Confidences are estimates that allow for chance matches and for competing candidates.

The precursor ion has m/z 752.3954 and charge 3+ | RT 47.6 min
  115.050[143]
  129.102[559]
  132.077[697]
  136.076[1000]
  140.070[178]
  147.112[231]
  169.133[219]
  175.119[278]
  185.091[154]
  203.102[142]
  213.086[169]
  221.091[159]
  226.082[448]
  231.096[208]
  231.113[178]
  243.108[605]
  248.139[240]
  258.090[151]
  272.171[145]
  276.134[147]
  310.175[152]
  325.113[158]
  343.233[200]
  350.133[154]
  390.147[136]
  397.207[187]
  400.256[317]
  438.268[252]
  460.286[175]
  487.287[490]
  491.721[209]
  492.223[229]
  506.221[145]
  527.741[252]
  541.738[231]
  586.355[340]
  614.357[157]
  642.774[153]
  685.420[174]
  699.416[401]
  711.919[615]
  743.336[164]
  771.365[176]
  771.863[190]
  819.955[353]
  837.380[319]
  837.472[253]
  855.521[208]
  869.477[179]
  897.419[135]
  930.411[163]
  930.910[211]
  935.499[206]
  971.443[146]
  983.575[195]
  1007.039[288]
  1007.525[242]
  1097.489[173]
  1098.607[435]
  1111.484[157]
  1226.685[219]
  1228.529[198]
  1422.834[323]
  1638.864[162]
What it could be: {"NQGSMVSEPVKN[+0.9840]QGLVVSGPVK": "moderate", "NQGSMVSEPVKNQ[+0.9840]GLVVSGPVK": "very weak"}
Protein's organism: Homo sapiens
Matched peaks under the best match: y1-H2O = 129.102; y1 = 147.112; b2-NH3 = 226.082; b2 = 243.108; y3 = 343.233; y4 = 400.256; y5 = 487.287; y6 = 586.355; y7 = 685.420; y14++ = 711.919; y16++ = 819.955; y9 = 855.521; y17++ = 869.477; b9 = 930.411; y10 = 983.575; y20++ = 1007.039; y11 = 1098.607; y14 = 1422.834

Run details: The analysed material came from Homo sapiens. Sample details: clinical group: histologically normal; time: adult; material: retina; extract: basic reversed-phase peptide fractionation; method: basic reversed-phase fractionation, LTQ Orbitrap Elite; fraction: 04. Digestion: trypsin. Fragmentation = HCD.